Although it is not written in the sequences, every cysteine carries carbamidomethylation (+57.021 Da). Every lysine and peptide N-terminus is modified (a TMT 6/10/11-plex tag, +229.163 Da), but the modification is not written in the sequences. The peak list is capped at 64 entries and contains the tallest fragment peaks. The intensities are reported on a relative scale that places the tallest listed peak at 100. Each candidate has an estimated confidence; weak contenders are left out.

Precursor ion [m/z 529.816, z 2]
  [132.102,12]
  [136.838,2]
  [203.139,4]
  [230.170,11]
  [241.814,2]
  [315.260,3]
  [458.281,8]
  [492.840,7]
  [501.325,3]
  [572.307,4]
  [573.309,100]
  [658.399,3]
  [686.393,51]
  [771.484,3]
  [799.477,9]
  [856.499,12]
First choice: IDDLLGAL
Estimated confidence: confident
Not ruled out: nothing close
Mods: only the fixed ones | Intensity explained: 92% | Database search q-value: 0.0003 | Protein match: Hemoglobin, alpha adult 2 isoform X1 (hbaa2, A0AC58IQ12) | Protein positions: 107-114 | Neutral mass: 1057.617 Da | Residues the ladder does not order: I1-D2
Matched peaks: y_1 = 132.102 | y_2 = 203.139 | b_2 = 458.281 | b_3 = 573.309 | b_4 = 686.393 | b_5 = 799.477 | b_6 = 856.499 | a_1 = 315.260 | a_4 = 658.399 | a_5 = 771.484 | tag ion = 230.170

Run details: Species: Danio rerio. For digestion, trypsin was used. Mass spectrometer used: Q Exactive.